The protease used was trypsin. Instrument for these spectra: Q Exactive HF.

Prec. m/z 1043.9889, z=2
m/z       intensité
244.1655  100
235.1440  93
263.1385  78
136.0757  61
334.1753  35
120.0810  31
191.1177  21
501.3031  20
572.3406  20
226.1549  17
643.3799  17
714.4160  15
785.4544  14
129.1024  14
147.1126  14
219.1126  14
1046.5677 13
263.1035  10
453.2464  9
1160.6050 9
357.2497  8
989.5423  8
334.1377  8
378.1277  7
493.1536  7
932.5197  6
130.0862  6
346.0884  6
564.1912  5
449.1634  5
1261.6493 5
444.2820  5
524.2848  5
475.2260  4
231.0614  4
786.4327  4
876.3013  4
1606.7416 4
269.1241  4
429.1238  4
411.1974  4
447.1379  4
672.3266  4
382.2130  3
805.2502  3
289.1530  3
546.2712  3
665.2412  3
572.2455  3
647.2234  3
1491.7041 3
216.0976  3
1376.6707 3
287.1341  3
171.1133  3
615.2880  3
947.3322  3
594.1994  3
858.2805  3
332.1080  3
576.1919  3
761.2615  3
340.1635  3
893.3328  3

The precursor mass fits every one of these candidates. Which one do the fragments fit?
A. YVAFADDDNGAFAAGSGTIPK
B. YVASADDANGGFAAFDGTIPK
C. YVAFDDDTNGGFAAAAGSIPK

C
Matched b and y ions by option: 6 for A, 5 for B and 19 for C.

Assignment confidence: 99%
Peak assignments:
  244.1655 y2
  235.1440 a2
  263.1385 b2
  136.0757 Imm-Y
  334.1753 b3
  120.0810 Imm-F
  191.1177 internal AF-CO
  501.3031 y5
  572.3406 y6
  226.1549 y2-H2O
  643.3799 y7
  714.4160 y8
  785.4544 y9
  129.1024 y1-H2O
  147.1126 y1
  219.1126 internal AF
  1046.5677 y12
  263.1035 internal FD
  1160.6050 y13
  357.2497 y3
  989.5423 y11
  334.1377 internal AFD
  378.1277 internal FDD
  493.1536 internal FDDD
  932.5197 y10
  130.0862 y1-NH3
  346.0884 internal DDD
  449.1634 internal AFDD
  1261.6493 y14
  444.2820 y4
  231.0614 internal DD
  1606.7416 y17
  447.1379 internal DDDT
  1491.7041 y16
  216.0976 internal TN
  1376.6707 y15
  287.1341 internal AAGS
  171.1133 internal VA
  332.1080 internal DDT